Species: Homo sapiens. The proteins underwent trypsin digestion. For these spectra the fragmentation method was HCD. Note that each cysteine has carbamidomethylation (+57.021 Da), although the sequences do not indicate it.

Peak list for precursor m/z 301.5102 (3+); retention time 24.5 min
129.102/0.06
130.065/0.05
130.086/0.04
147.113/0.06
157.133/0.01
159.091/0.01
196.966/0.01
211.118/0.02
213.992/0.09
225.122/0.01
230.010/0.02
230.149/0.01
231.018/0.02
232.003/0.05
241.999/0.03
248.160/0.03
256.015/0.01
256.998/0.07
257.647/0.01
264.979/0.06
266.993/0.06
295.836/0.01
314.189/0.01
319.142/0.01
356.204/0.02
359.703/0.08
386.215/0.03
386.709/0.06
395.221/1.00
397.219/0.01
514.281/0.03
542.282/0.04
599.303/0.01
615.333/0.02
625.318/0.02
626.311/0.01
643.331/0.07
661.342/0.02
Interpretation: IARQWTK 0.98
Modifications: none; Calculated monoisotopic mass: 901.5134 Da; Error: -5.1 ppm; Taxon: Homo sapiens; Residues whose order the peaks leave open: R3-W5
Peak labels: 129.102 -> y1-H2O | 130.086 -> y1-NH3 | 147.113 -> y1 | 157.133 -> a2 | 159.091 -> immonium W | 230.149 -> y2-H2O | 248.160 -> y2 | 295.836 -> parent-NH3(3+) | 356.204 -> int. ARQ | 359.703 -> y5(2+) | 386.215 -> y6-H2O(2+) | 386.709 -> y6-NH3(2+) | 395.221 -> y6(2+) | 542.282 -> int. ARQW